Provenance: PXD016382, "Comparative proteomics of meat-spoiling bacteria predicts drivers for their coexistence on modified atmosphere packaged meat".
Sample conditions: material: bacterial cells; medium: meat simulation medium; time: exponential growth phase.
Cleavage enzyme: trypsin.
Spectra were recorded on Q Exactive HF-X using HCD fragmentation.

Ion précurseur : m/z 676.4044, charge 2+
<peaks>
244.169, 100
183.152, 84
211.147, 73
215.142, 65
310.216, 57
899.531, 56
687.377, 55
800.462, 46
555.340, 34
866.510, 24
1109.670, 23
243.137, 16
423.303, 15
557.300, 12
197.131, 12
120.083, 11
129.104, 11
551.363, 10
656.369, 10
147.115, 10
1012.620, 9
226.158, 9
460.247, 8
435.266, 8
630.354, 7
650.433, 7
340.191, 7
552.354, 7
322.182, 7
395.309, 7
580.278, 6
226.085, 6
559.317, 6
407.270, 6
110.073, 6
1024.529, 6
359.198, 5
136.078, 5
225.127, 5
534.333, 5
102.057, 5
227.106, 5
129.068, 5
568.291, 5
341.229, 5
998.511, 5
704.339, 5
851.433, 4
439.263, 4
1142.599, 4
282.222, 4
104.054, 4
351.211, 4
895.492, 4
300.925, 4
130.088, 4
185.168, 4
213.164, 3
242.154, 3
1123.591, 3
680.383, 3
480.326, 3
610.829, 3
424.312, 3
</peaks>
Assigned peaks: 147.115 -> y1 +K, 244.169 -> y2 +P, 359.198 -> y3 +D, 460.247 -> y4 +T, 559.317 -> y5 +V, 630.354 -> y6 +A, 687.377 -> y7 +G, 800.462 -> y8 +L, 899.531 -> y9 +V, 1012.620 -> y10 +I, 1109.670 -> y11 +P, 555.340 -> y11^2, 243.137 -> b2 +EI, 340.191 -> b3 +P, 129.104 -> y1-H2O, 130.088 -> y1-NH3, 226.158 -> y2-H2O, 225.127 -> b2-H2O, 322.182 -> b3-H2O, 435.266 -> b4-H2O, 534.333 -> b5-H2O, 102.057 -> a1, 215.142 -> a2, 129.068 -> int. GA, 183.152 -> int. IP-CO, 185.168 -> int. IV-CO, 211.147 -> int. IP, 213.164 -> int. IV, 242.154 -> int. LGA, 310.216 -> int. PIV, 423.303 -> int. IPIV, 480.326 -> int. PIVLG, 551.363 -> int. PIVLGA
Likeliest peptide: EIPIVLGAVTDPK [confident]
Modifications: none
Backbone bonds with an ion: 11 of 12
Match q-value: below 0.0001
Order not fixed by the main ion series: E1-I2